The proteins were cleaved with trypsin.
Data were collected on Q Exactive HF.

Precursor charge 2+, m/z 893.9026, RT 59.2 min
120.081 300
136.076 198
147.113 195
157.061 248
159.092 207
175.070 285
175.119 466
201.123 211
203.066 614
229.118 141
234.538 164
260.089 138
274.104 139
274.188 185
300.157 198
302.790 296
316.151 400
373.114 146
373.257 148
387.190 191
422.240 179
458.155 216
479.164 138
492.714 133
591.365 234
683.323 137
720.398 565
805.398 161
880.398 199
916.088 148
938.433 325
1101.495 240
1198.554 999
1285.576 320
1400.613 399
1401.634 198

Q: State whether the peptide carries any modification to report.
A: No, there is none to report.

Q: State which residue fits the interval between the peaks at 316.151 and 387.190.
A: A difference of 71.039 is observed; it matches alanine (A), residue mass 71.037.

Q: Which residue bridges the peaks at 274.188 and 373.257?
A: The gap comes to 99.069. The residue that fits is valine (V), residue mass 99.068.

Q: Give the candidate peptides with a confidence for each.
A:
1. SDIADSPYCDEFAVVR (confidence 0.99)

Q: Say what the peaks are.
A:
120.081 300 imm. F
136.076 198 imm. Y
147.113 195 none
157.061 248 none
159.092 207 none
175.070 285 a2
175.119 466 y1
201.123 211 int. DI-CO
203.066 614 b2
229.118 141 int. DI
234.538 164 none
260.089 138 none
274.104 139 int. ADS
274.188 185 y2
300.157 198 int. DIA
302.790 296 none
316.151 400 b3
373.114 146 none
373.257 148 y3
387.190 191 b4
422.240 179 none
458.155 216 none
479.164 138 none
492.714 133 none
591.365 234 y5
683.323 137 none
720.398 565 y6
805.398 161 none
880.398 199 none
916.088 148 none
938.433 325 y8
1101.495 240 y9
1198.554 999 y10
1285.576 320 y11
1400.613 399 y12
1401.634 198 none

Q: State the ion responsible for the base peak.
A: At m/z 1198.554: y10, corresponding to the last 10 residues (PYCDEFAVVR), charge 1+.

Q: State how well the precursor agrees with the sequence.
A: A theoretical m/z of 893.9013 puts the error at +1.5 ppm.

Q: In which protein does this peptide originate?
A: Ankyrin repeat-containing protein (PROFUN_00107, A0A2P6P0N2, Planoprotostelium fungivorum), residues 68 to 83.